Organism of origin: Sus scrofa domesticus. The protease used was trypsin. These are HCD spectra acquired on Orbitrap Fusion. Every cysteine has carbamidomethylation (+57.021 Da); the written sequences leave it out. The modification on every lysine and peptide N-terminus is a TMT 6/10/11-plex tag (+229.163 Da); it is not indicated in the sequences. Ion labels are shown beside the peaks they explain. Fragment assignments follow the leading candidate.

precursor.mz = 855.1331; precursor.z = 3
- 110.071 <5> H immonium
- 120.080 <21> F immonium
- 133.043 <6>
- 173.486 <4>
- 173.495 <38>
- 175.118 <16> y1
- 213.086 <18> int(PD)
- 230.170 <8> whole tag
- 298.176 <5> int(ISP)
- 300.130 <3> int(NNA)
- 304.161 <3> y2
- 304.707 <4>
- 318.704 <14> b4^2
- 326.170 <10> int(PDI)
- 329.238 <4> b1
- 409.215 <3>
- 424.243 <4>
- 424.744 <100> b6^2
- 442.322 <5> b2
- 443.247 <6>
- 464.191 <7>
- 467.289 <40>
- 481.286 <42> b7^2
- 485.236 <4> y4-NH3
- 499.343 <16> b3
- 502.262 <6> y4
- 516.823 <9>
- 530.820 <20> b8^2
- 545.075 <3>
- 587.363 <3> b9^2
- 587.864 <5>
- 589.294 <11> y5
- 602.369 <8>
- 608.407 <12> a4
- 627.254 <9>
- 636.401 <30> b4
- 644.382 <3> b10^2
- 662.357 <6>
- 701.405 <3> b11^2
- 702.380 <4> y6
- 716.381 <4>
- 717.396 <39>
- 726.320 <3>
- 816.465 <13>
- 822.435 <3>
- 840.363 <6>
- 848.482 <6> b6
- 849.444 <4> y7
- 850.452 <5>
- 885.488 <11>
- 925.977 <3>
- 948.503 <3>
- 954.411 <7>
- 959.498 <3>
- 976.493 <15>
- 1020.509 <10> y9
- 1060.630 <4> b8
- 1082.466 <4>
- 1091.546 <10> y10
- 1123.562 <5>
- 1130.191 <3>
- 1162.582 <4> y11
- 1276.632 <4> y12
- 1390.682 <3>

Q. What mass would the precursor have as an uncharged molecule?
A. 2562.377 Da [(m/z − 1.00728) × 3].

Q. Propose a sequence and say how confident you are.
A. VIGHPDIVINNAAGNFISPTER
Est. probability: 99%
Probably mixed in: TSLADVCFVEEQNNVYCER (3+), giving y3 = 464.191 | b4 = 602.369 | y4 = 627.254 | b5 = 717.396 | y5 = 726.320 | b6 = 816.465 | y6 = 840.363 | y7 = 954.411 | b7 = 976.493 | y8 = 1082.466 | b8 = 1123.562